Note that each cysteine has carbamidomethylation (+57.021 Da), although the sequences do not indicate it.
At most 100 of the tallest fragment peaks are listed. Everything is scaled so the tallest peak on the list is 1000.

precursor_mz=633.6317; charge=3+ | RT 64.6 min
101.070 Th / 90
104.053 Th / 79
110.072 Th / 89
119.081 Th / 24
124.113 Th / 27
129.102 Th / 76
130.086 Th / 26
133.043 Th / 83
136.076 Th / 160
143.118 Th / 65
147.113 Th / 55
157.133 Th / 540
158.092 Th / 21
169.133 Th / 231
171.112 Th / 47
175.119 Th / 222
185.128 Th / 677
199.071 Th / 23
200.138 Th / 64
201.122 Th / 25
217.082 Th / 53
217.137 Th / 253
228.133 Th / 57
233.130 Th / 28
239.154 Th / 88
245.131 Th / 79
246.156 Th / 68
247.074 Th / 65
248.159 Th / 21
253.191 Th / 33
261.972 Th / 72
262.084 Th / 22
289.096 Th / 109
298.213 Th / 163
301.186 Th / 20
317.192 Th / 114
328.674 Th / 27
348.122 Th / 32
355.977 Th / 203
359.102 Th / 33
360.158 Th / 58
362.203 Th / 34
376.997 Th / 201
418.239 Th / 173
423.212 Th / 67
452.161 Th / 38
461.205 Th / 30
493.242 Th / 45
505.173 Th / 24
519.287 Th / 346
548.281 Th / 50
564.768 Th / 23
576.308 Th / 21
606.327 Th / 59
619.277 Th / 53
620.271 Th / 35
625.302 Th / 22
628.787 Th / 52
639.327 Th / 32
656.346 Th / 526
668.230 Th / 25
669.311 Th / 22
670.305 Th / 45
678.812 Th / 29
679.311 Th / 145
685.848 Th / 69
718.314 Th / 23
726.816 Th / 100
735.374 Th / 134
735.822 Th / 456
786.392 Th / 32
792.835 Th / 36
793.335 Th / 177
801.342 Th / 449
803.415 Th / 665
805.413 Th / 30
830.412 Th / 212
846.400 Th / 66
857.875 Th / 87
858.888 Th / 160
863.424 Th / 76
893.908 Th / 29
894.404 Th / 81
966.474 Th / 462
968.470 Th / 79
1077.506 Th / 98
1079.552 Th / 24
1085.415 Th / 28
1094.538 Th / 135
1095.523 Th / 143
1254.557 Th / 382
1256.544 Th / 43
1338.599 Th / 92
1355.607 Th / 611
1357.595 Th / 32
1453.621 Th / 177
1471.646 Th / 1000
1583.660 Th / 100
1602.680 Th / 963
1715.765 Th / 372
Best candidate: LAIMDTCQYFHTTAAR
Assignment confidence: confident
PTMs: only the fixed ones; Formula: C82H127N23O25S2; Calculated monoisotopic mass: 1897.8815 Da; Species: Drosophila melanogaster; Residues the ladder does not order: L1-A2
Fragment assignments:
b2 185.128
y7 803.415
y11 1355.607
a2 157.133
y6 656.346
y8 966.474
y12^2 735.822
y13^2 801.342
y10 1254.557
y5 519.287
int. IM-CO 217.137
y1 175.119
y12-NH3 1453.621
y4 418.239
b3 298.213
imm Y 136.076
y9 1094.538
y3 317.192
int. CQ 289.096
y12-H2O^2 726.816
y13-H2O 1583.660
y9-NH3 1077.506
y11-NH3 1338.599
imm Q 101.070
imm H 110.072
y14^2 857.875
imm C(cam) 133.043
imm M 104.053
int. IM 245.131
y2 246.156
int. MD 247.074
int. IMD 360.158
y10-NH3^2 619.277
int. DT 217.082
int. CQY 452.161
y13-NH3^2 792.835
y7-NH3 786.392
y6-NH3 639.327
int. MDT 348.122
int. IMDT 461.205
y6^2 328.674
int. DTCQ 505.173
int. DT-H2O 199.071
int. TC 262.084
y11-H2O^2 669.311
y1-NH3 158.092

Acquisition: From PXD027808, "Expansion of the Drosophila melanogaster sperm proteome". The sample was sourced from Drosophila melanogaster. Conditions of this sample: strain: w1118; material: sperm from seminal vesicles; time: 7 days old; medium: cornmeal medium. The proteins had been digested by trypsin. Analysis was carried out on Q Exactive.